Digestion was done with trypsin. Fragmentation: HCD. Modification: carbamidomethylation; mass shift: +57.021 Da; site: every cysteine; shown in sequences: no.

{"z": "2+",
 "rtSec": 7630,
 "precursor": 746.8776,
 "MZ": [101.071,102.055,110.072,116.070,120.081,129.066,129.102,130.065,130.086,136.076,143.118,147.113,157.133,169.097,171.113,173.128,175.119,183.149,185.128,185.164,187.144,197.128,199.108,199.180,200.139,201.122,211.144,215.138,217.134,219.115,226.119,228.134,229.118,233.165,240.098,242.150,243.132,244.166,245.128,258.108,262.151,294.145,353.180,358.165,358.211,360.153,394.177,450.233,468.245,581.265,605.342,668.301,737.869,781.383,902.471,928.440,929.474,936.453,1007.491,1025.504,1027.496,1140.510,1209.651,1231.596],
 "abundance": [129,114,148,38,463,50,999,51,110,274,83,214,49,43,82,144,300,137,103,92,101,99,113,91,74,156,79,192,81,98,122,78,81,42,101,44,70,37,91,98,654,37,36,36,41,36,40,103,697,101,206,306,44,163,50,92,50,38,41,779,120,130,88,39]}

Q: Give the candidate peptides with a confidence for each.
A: (-17.03)-QLKDPFLSFGDSR 0.99

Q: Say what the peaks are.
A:
101.071 → immonium Q
120.081 → immonium F
173.128 → internal LS-CO
175.119 → y1
197.128 → a2
201.122 → internal LS
217.134 → internal PF-CO
245.128 → internal PF
262.151 → y2
358.211 → internal PFL
360.153 → y3-NH3
450.233 → b4-H2O
468.245 → b4
581.265 → y5
668.301 → y6
737.869 → precursor-H2O^2+
781.383 → y7
1007.491 → y9-H2O
1025.504 → y9
1231.596 → b11